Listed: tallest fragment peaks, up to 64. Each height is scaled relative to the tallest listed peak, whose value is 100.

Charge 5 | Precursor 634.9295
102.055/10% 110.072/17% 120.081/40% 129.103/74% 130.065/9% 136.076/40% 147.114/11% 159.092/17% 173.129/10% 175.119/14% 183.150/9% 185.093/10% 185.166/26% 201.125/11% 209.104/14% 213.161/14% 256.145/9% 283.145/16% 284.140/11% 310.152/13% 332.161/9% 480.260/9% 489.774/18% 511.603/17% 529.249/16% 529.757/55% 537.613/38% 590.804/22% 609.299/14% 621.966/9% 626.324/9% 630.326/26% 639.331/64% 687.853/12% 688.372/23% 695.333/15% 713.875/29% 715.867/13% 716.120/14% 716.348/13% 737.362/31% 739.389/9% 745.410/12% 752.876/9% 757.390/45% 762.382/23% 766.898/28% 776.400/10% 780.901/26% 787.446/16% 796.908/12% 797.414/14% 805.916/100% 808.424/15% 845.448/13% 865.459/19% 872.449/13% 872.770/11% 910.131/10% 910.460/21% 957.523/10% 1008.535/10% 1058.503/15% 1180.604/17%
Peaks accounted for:
- 805.916: y14++
- 639.331: b12++
- 757.390: y13++
- 120.081: immonium F
- 136.076: immonium Y
- 537.613: y14+++
- 737.362: y6
- 713.875: y12++
- 630.326: b12-H2O++
- 780.901: b14++
- 590.804: y10++
- 865.459: y7
- 489.774: y8++
- 1180.604: y10
- 159.092: immonium W
- 110.072: immonium H
- 209.104: b2
- 609.299: y5
- 175.119: y1
- 797.414: y14-H2O++ M+1
- 310.152: b3
- 796.908: y14-H2O++
- 687.853: b13++
- 745.410: b7-H2O
- 284.140: int PW
- 102.055: immonium E
- 185.093: int PS
- 480.260: y4
- 256.145: int PW-CO
- 332.161: int PSF
Sequence: HATPKLDQLESGPWPSFVSDIKQEAAYR (99%)
PTMs: none; Calculated monoisotopic mass: 3169.5833 Da; Precursor mass error: +8.8 ppm; Intensity explained: 55%; Backbone bonds with an ion: 14 of 27; Protein: Sulfite reductase, dissimilatory-type subunit alpha (dsvA, P45574); Protein positions: 4-31; Protein's organism: Nitratidesulfovibrio vulgaris; Neutral mass: 3169.611 Da; Order taken from the database: H1-A2, P4-G12, F17-V18, S19-D20, A25-Y27

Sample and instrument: Species listed for the study: Nitratidesulfovibrio vulgaris str. Hildenborough and Methanococcus maripaludis S2. The sample: material: whole cells; medium: CCMA medium, anaerobic, 37 °C; time: stationary phase. Digestion: trypsin. Fragmentation was carried out by HCD, with Orbitrap Exploris 480 as the instrument.